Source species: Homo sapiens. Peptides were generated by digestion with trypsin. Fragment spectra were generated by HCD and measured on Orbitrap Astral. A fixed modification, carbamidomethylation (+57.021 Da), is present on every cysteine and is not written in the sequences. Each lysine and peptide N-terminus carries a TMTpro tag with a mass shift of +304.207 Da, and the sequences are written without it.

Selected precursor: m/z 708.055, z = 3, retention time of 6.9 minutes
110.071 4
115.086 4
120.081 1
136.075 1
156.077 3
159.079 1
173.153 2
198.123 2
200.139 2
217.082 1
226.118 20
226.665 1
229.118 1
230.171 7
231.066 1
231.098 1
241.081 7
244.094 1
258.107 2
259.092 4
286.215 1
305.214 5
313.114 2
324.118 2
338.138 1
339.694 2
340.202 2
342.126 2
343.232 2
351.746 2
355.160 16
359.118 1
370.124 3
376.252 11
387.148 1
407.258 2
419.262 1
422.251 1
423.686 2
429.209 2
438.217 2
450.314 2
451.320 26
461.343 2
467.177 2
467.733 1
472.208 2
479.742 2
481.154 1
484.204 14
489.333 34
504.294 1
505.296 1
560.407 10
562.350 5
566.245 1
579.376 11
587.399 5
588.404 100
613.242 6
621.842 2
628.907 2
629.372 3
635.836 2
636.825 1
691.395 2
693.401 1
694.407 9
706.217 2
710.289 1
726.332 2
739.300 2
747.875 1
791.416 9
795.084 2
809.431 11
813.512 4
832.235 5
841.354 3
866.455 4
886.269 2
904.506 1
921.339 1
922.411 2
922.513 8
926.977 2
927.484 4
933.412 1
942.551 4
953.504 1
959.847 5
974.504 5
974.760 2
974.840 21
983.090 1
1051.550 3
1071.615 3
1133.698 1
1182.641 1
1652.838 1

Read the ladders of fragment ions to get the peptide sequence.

Neutral mass 2121.143 Da (precursor m/z 708.055, 3+).

y ions read from the C-terminal end; the starting point is water plus a proton (19.018):
y1 451.320: +432.302 = K(+304.21)
y2 579.376: +128.056 = Q
y3 694.407: +115.031 = D
y4 809.431: +115.024 = D
y5 922.513: +113.082 = L/I
y6 1051.550: +129.037 = E
Remaining mass between the last y ion and MH+: 1070.60 = a gap that this step does not resolve

Stepping through the b ions from the N-terminus, beginning from a proton (1.007):
b1 376.252: +375.245 = A with the terminal +304.21
b2 489.333: +113.081 = L/I
b3 588.404: +99.071 = V
b5 813.512: +225.108 = a gap that fits P + Q (order open)
b6 942.551: +129.039 = E

From b 942.551, y 1051.550 and the neutral mass: 129.06 = E

Reading, N- to C-terminus: ALV[225.108 Da]EEELDDQK (unresolved stretches are given as masses). L is written for L/I.

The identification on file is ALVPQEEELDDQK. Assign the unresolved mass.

The gap of 225.108 is PQ, calculated 225.111.
The peptide's calculated mass is 2121.145 Da.

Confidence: 99%
Annotation: int(PQ-CO) = 198.123; int(PQ) = 226.118; int(LD) = 229.118; int(EE-CO) = 231.098; int(EE-H2O) = 241.081; int(DQ) = 244.094; int(QE) = 258.107; int(EE) = 259.092; intact tag = 305.214; int(PQE) = 355.160; int(DDQ) = 359.118; b1 = 376.252; int(QEE) = 387.148; y1 = 451.320; a2 = 461.343; int(PQEE) = 484.204; b2 = 489.333; a3 = 560.407; y2-NH3 = 562.350; y2 = 579.376; b3 = 588.404; int(PQEEE) = 613.242; y3 = 694.407; int(PQEEEL) = 726.332; y4-H2O = 791.416; y4 = 809.431; b5 = 813.512; y5-H2O = 904.506; y5 = 922.513; b6 = 942.551; y6 = 1051.550; b7 = 1071.615; b8-H2O = 1182.641